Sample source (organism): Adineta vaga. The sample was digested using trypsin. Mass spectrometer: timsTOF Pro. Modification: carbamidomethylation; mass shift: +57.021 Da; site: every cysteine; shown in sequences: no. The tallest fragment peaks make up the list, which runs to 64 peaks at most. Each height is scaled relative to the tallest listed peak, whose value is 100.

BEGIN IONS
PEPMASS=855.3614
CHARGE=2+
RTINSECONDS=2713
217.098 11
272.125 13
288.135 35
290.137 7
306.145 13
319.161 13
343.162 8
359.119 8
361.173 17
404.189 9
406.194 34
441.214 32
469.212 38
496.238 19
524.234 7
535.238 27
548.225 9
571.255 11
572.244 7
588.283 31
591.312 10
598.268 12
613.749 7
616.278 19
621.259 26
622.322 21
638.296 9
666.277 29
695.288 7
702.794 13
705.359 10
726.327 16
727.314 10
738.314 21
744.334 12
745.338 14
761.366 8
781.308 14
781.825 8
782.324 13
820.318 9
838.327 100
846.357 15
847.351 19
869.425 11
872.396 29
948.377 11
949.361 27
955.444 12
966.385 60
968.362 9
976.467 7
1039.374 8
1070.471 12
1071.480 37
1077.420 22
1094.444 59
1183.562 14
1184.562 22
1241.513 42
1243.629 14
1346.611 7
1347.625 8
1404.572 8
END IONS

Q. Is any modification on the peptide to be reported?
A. Yes, as follows: deamidation on N13.

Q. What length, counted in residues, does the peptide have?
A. Length: 15 residues.

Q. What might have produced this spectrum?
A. FSAYFQQGDMESN(+0.98)GK
Assignment confidence: 90%
Other contenders: none close

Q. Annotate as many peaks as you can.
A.
y8+ 838.327
y9+ 966.385
y10+ 1094.444
y11+ 1241.513
b4+ 469.212
b3-H2O+ 288.135
y4+ 406.194
a4+ 441.214
a5+ 588.283
y6+ 666.277
b7+ 872.396
y5+ 535.238
y9-NH3+ 949.361
y11++ 621.259
y10-NH3+ 1077.420
y13++ 738.314
b5+ 616.278
b6-H2O+ 726.327
precursor-H2O++ 846.357
y7+ 781.308
b3+ 306.145
y3+ 319.161
y14++ iso1 782.324
y12++ 702.794
b6+ 744.334
b5-H2O+ 598.268
b2-H2O+ 217.098
y9-H2O+ 948.377
b6-NH3+ 727.314
y8-H2O+ 820.318
y12+ 1404.572
y14++ 781.825

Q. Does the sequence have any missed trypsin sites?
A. None present.

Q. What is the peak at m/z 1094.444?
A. The peak at m/z 1094.444 belongs to y10+, i.e. the last 10 residues (QQGDMESNGK), charge 1+.

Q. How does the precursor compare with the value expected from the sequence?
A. A theoretical m/z of 855.3592 puts the error at +2.5 ppm.